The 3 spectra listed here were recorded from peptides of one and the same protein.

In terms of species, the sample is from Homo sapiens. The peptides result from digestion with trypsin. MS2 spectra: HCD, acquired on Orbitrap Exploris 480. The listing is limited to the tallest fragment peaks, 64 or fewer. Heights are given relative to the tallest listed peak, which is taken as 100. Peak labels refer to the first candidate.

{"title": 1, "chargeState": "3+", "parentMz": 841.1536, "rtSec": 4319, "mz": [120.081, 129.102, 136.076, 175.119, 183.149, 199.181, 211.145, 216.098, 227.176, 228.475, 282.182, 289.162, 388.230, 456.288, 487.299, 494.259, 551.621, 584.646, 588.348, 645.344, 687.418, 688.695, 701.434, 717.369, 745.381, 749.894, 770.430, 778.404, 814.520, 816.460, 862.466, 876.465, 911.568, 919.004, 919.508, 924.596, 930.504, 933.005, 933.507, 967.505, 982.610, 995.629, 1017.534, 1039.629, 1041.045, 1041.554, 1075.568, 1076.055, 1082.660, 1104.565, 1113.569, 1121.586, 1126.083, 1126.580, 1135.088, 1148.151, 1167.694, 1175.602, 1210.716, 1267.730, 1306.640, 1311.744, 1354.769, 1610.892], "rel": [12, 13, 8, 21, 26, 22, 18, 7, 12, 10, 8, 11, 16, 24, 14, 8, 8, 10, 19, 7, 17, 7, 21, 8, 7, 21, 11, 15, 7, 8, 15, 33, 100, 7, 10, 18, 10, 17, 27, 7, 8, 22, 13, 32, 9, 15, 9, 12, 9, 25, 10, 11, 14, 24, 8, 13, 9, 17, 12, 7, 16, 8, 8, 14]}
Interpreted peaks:
y8 911.568
y10 1039.629
internal-PL-CO 183.149
y8++ 456.288
b9 995.629
a2 199.181
y1 175.119
y6 701.434
y5 588.348
internal-PL 211.145
b8 924.596
b16 1610.892
y22++ 1148.151
b11 1210.716
b2 227.176
b15++ 770.430
b10 1082.660
y11 1167.694
internal-APL 282.182
y13 1311.744
y9 982.610
b13 1354.769
y7 814.520
b12 1267.730
internal-SQ 216.098
First choice: LLSLDRLLASQGSQGAPLLSTPKR
Probability: 99%

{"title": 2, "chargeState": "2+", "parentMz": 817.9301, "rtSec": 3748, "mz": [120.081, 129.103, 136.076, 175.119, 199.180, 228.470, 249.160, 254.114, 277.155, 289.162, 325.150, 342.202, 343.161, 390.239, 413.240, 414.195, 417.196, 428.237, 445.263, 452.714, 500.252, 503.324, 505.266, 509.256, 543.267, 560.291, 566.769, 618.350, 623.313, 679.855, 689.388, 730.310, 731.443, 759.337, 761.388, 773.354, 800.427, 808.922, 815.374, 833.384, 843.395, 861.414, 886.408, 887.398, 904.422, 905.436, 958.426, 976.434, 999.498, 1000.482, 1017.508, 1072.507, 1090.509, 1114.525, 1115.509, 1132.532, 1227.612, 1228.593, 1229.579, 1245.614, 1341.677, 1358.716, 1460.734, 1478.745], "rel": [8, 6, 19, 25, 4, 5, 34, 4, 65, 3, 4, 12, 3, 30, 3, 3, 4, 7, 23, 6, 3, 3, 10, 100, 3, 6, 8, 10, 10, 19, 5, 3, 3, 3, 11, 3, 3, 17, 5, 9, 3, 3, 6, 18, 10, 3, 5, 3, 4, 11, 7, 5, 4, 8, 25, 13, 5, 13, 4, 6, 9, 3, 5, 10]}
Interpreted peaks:
y9++ 509.256
b2 277.155
a2 249.160
b3 390.239
y10-NH3 1115.509
y1 175.119
y3 445.263
y12++ 679.855
immonium Y 136.076
y8-NH3 887.398
p-H2O++ 808.922
y11-NH3 1228.593
y10 1132.532
internal-LID 342.202
y9-NH3 1000.482
y13++ 761.388
y8 904.422
internal-YLID 505.266
b5 618.350
y11++ 623.313
y7 833.384
y12-NH3 1341.677
y10-H2O 1114.525
y10++ 566.769
y3-NH3 428.237
y9 1017.508
y11 1245.614
y8++ 452.714
y4 560.291
y8-H2O 886.408
y7-H2O 815.374
y11-H2O 1227.612
b13 1460.734
y9-H2O 999.498
y7++ 417.196
y6-NH3 759.337
y9-H2O++ 500.252
internal-IDLA 413.240
b4 503.324
y4-NH3 543.267
y12 1358.716
First choice: LYLIDLAGSEDNRR
Probability: 99%

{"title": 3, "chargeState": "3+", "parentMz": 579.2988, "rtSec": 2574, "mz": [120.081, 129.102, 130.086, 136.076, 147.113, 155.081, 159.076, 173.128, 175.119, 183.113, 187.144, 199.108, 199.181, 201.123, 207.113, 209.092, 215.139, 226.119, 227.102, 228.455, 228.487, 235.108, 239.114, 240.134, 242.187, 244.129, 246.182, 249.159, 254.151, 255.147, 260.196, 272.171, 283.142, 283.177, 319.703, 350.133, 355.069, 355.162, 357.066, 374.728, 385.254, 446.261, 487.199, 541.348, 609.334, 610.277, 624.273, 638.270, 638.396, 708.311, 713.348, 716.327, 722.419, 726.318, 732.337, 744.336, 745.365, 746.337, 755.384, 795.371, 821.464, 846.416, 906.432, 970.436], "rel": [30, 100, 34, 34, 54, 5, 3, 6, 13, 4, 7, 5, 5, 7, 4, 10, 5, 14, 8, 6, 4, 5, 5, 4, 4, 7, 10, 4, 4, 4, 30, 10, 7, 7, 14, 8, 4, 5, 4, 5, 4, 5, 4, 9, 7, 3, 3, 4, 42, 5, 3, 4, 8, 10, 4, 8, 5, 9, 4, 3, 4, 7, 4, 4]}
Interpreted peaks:
y6 638.396
y6++ 319.703
y1 175.119
y2 272.171
b7-H2O 726.318
y5 541.348
b7 744.336
b2 239.114
y2-NH3 255.147
y3 385.254
b4 487.199
b9-CH4SO 906.432
b9 970.436
First choice: THTM(ox)LGSPEQPGVIPR
Probability: 99%

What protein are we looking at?
Kinesin-like protein KIF22 (KIF22, Q14807).

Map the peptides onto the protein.
THTMLGSPEQPGVIPR (134-149), LYLIDLAGSEDNRR (270-283), LLSLDRLLASQGSQGAPLLSTPKR (443-466).

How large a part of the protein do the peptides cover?
54 of 665 residues; coverage 8%.